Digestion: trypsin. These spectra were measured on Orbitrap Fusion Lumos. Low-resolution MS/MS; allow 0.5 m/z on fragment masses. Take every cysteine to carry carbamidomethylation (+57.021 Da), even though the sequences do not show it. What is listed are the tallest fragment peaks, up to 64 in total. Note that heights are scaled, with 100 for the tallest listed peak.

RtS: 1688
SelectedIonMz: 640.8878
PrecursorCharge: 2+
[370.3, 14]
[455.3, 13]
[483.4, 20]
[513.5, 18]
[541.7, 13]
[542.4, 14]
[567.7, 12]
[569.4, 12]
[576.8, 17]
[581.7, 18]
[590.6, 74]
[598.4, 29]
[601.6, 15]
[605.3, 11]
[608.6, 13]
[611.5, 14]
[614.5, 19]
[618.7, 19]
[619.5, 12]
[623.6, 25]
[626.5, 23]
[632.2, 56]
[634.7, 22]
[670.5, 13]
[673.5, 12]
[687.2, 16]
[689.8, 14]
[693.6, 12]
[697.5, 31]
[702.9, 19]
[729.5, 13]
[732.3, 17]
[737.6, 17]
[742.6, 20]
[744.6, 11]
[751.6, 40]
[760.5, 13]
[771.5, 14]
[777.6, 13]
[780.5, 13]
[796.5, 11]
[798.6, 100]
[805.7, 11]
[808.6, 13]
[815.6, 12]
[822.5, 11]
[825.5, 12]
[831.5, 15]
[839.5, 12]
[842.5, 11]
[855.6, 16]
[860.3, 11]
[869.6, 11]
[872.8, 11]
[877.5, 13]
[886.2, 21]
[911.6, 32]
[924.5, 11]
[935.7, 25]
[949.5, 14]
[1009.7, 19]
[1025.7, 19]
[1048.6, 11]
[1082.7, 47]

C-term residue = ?
K, that is, lysine.

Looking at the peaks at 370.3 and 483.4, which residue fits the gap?
The two peaks differ by 113.1; this matches leucine or isoleucine (L/I), residue mass 113.1.

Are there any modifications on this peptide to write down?
Negative.

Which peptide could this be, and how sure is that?
TPGNITAIRPLK, 0.99

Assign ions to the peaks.
  370.3 b4
  455.3 a5
  483.4 b5
  513.5 y4 or y9^2
  590.6 y11^2
  626.5 y5
  632.2 p-H2O^2
  697.5 y6
  780.5 y7-H2O
  798.6 y7
  911.6 y8
  924.5 b9
  1025.7 y9
  1082.7 y10

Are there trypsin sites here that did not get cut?
None.